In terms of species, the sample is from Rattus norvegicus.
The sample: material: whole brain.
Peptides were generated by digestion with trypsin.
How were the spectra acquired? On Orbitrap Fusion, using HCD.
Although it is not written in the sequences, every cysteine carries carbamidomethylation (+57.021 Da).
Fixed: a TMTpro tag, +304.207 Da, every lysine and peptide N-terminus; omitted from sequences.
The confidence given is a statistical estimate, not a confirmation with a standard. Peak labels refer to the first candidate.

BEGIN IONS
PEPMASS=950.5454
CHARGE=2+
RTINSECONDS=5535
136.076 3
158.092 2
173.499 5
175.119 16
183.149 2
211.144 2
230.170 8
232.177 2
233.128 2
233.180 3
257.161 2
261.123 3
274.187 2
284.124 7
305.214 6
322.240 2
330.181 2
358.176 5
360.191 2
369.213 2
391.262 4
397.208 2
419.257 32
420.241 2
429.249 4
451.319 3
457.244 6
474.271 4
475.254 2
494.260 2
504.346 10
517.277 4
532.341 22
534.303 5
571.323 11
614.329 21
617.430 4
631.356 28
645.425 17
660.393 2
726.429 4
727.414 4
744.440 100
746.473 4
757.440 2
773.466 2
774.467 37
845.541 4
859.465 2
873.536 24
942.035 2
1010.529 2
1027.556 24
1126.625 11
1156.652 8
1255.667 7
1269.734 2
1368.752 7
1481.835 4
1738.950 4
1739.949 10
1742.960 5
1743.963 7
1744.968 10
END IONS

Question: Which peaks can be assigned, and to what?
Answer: y1 at 175.12, y2 at 274.19, y4 at 534.30, y5 at 631.36, y6 at 744.44, y7 at 859.47, y9 at 1027.56, y10 at 1126.63, y11 at 1255.67, y12 at 1368.75, y13 at 1481.84, b1 at 419.26, b2 at 532.34, b3 at 645.43, b4 at 774.47, b5 at 873.54, b8 at 1156.65, b9 at 1269.73, y1-NH3 at 158.09, y2-NH3 at 257.16, y4-NH3 at 517.28, y5-NH3 at 614.33, y6-NH3 at 727.41, y8-NH3^2 at 457.24, y9-NH3 at 1010.53, b4-NH3 at 757.44, a1 at 391.26, a2 at 504.35, a3 at 617.43, a4 at 746.47, a5 at 845.54, precursor-NH3^2 at 942.04, internal LP-CO at 183.15, internal LP at 211.14, internal PY-CO at 233.13, internal PY at 261.12, internal PAD at 284.12, internal PPY at 358.18, internal PYV at 360.19, internal EVPA at 397.21, internal PADLP at 494.26, Imm-Y at 136.08, tag ion at 305.21

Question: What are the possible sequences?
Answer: NLLEVPADLPPYVR
Chance of being right: 0.99

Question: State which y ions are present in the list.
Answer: y1, y2, y4, y5, y6, y7, y9, y10, y11, y12 and y13.

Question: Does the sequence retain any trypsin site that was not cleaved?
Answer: Missed cleavages: none.